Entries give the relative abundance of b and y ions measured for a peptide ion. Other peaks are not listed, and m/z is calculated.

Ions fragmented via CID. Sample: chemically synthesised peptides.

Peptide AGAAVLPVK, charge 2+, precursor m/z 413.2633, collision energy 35
  129.066:9 b2
  147.113:6 y1
  200.103:30 b3
  228.663:1 y4(2+)
  246.181:1 y2
  271.140:45 b4
  313.715:2 y6(2+)
  343.234:36 y3
  349.234:55 y7(2+)
  370.208:57 b5
  377.745:8 y8(2+)
  456.318:78 y4
  483.293:28 b6
  555.386:100 y5
  580.345:5 b7
  626.424:57 y6
  679.414:13 b8
  697.461:24 y7
  754.482:7 y8

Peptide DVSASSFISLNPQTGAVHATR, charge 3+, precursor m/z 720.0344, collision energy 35
  215.103:3 b2
  242.635:2 y4(2+)
  302.135:1 b3
  327.688:1 y6(2+)
  356.198:2 y7(2+)
  373.172:2 b4
  406.722:2 y8(2+)
  460.204:3 b5
  484.263:3 y4
  519.278:15 y10(2+)
  547.236:3 b6
  576.299:50 y11(2+)
  583.331:2 y5
  632.841:40 y12(2+)
  654.368:6 y6
  676.357:70 y13(2+)
  694.304:15 b7
  711.390:26 y7
  732.900:50 y14(2+)
  806.434:37 y15(2+)
  807.388:22 b8
  812.437:3 y8
  849.950:34 y16(2+)
  893.466:54 y17(2+)
  894.420:27 b9
  906.450:1 b18(2+)
  928.984:19 y18(2+)
  940.496:5 y9
  941.968:6 b19(2+)
  972.500:100 y19(2+)
  992.492:1 b20(2+)
  1007.504:6 b10
  1022.035:1 y20(2+)
  1037.549:3 y10

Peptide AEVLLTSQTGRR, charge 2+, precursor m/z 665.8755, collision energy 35
  201.087:9 b2
  300.155:30 b3
  352.694:2 y6(2+)
  388.242:2 y3
  403.217:4 y7(2+)
  413.239:18 b4
  459.759:5 y8(2+)
  489.289:3 y4
  516.301:13 y9(2+)
  526.324:4 b5
  565.836:100 y10(2+)
  617.348:4 y5
  627.371:11 b6
  630.357:5 y11(2+)
  704.380:5 y6
  714.403:3 b7
  805.427:13 y7
  842.462:2 b8
  918.512:10 y8
  1031.596:4 y9
  1156.632:25 b11

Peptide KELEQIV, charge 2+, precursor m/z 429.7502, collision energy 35
  231.170:12 y2
  314.669:5 b5(2+)
  359.229:5 y3
  371.229:44 b3
  488.271:4 y4
  500.271:8 b4
  601.356:2 y5
  628.330:43 b5
  741.414:100 b6

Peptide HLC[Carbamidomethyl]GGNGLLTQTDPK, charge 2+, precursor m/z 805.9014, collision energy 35
  244.166:18 y2
  251.150:7 b2
  401.719:2 y7(2+)
  458.261:1 y8(2+)
  460.240:2 y4
  486.772:1 y9(2+)
  525.224:2 b5
  572.304:1 y11(2+)
  576.285:1 b11(2+)
  588.299:3 y5
  600.815:2 y12(2+)
  626.809:1 b12(2+)
  639.267:4 b6
  680.830:2 y13(2+)
  684.322:1 b13(2+)
  689.346:9 y6
  696.288:2 b7
  732.849:2 b14(2+)
  737.372:3 y14(2+)
  915.515:2 y8
  922.456:7 b9
  972.536:4 y9
  1023.504:3 b10
  1086.579:3 y10
  1143.600:3 y11
  1151.563:4 b11
  1200.622:15 y12
  1252.610:3 b12
  1360.653:28 y13
  1367.637:100 b13
  1464.690:1 b14
  1473.737:2 y14

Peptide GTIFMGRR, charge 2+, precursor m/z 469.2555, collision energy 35
  159.076:7 b2
  175.119:63 y1
  260.145:10 y4(2+)
  272.160:17 b3
  331.220:5 y2
  333.679:54 y5(2+)
  382.200:5 b7(2+)
  388.242:39 y3
  390.221:66 y6(2+)
  419.229:22 b4
  440.745:24 y7(2+)
  519.282:41 y4
  550.269:5 b5
  607.291:10 b6
  666.350:46 y5
  763.392:100 b7
  779.435:5 y6